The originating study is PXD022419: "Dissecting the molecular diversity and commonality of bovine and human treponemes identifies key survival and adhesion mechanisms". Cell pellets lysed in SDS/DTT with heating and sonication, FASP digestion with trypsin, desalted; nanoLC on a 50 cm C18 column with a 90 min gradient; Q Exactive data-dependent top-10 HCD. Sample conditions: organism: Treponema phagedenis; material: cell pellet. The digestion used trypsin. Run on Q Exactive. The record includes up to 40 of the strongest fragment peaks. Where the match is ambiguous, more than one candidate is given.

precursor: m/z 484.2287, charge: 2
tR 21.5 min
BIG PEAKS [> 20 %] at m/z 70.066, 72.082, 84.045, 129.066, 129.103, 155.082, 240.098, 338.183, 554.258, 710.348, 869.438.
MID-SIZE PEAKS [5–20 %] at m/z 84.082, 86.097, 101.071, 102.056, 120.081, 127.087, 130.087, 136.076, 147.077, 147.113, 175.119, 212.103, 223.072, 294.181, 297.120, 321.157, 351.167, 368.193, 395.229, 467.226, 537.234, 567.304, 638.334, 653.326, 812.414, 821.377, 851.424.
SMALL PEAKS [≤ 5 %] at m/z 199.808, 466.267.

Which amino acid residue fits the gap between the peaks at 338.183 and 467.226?
The spacing comes out at 129.043. That corresponds to glutamate (E), residue mass 129.043.

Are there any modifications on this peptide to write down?
No.

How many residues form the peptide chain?
Length: 8 residues.

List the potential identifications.
EQGVSEYR [very high, 99%]

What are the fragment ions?
- imm V, 72.082
- imm E-H2O, 84.045
- imm Q, 101.071
- a1, 102.056
- imm Y, 136.076
- y1, 175.119
- b2-H2O, 240.098
- b3-H2O, 297.120
- y2-NH3, 321.157
- y2, 338.183
- y3, 467.226
- y4-NH3, 537.234
- y4, 554.258
- y5, 653.326
- y6, 710.348
- y7-NH3, 821.377

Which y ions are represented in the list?
y1, y2, y3, y4, y5 and y6.

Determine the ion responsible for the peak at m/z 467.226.
The m/z 467.226 peak is y3, meaning the last 3 residues (EYR), charge 1+.

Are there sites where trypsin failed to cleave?
No site was missed.